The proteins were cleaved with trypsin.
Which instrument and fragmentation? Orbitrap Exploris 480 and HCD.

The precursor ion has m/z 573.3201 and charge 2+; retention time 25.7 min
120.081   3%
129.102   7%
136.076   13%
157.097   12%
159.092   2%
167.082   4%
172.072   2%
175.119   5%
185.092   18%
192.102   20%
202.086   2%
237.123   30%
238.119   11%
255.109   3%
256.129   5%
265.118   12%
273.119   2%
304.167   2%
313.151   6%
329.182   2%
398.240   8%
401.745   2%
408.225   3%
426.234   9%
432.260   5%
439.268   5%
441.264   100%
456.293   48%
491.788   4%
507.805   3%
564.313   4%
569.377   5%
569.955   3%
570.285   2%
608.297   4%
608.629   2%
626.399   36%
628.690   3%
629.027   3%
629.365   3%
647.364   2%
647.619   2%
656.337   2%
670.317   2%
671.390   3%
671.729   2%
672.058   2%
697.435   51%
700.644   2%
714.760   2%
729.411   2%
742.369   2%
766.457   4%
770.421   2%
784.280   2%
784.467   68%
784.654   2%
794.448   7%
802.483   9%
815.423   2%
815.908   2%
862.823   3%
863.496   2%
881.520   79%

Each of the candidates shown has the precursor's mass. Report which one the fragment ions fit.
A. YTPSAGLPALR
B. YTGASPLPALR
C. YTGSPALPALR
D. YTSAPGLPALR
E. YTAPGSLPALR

Option A.

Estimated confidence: high, 99%
Annotation:
- y9^2, 441.264
- y9, 881.520
- y8, 784.467
- y7, 697.435
- y4, 456.293
- y6, 626.399
- a2, 237.123
- internal-PS, 185.092
- imm(Y), 136.076
- b2, 265.118
- internal-PS-28, 157.097
- internal-PSA-18, 238.119
- internal-PSAGL, 426.234
- internal-PSAG, 313.151
- y1, 175.119
- y5, 569.377
- internal-PSA, 256.129
- y9-18^2, 432.260
- y4-17, 439.268
- y10^2, 491.788
- parent-18^2, 564.313
- internal-PS-18, 167.082
- y8-18, 766.457
- internal-SAGL, 329.182